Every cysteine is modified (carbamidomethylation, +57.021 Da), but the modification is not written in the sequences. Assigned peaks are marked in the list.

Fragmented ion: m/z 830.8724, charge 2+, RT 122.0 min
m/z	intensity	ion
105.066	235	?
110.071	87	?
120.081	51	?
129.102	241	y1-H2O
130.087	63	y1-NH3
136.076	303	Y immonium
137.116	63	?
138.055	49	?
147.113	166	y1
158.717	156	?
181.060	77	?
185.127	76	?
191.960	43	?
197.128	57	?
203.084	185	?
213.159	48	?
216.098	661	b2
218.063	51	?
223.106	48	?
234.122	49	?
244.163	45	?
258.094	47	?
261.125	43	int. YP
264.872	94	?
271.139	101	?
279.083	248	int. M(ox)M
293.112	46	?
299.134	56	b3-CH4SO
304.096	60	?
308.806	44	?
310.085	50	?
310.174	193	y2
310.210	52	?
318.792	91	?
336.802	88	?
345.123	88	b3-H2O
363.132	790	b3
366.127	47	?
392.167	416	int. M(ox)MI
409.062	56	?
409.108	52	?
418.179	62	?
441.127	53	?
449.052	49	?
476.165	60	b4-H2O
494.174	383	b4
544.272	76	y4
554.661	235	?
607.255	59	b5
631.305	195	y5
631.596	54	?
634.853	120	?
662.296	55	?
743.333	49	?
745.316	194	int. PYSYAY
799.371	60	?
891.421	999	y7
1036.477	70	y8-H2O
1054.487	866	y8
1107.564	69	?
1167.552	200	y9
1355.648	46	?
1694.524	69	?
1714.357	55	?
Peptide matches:
* SQM(ox)MIYPYSYAYK, very strong, 99%
PTMs: oxidation on M3 | Chemical formula: C77H109N15O22S2 | Monoisotopic mass: 1659.7313 Da | Precursor mass error: -0.6 ppm | Intensity explained: 67% | Measured neutral mass: 1659.730 Da | Residues whose order the peaks leave open: S1-Q2, P7-Y8, Y10-A11

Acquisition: The analysed material came from Homo sapiens. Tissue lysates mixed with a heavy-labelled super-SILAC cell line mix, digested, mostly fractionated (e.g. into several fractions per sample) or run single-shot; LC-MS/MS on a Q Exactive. The spectra were recorded with HCD fragmentation.